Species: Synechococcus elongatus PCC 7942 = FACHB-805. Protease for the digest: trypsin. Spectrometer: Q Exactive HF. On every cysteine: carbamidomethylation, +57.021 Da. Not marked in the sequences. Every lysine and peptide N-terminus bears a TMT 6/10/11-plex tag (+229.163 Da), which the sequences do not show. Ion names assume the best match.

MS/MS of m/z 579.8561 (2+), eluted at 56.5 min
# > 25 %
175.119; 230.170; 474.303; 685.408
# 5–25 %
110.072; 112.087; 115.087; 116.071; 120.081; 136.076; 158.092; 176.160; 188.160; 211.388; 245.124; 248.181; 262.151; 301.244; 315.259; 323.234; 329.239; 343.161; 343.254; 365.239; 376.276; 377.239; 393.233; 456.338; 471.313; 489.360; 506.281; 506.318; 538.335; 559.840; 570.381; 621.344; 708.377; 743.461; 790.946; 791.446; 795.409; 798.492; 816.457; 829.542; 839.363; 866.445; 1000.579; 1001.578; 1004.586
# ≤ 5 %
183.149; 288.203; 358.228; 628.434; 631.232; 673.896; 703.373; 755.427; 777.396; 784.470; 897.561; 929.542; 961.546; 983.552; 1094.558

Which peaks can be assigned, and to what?
  112.09 immonium R-NH3
  158.09 y1-NH3
  175.12 y1
  230.17 tag ion
  245.12 y2-NH3
  262.15 y2
  315.26 a1
  343.16 LND internal
  343.25 b1
  456.34 b2
  474.30 y4
  570.38 b3
  685.41 b4
  703.37 y6
  798.49 b5
  816.46 y7
  897.56 b6

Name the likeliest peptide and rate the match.
LLNDIVSR (confidence 99%)
Apparently also in the isolation window: YLDSSALDRLK (3+), giving y1 376.28, y2 489.36, b2 506.32, b3 621.34, b4 708.38, b5 795.41, b6 866.45, b8 1094.56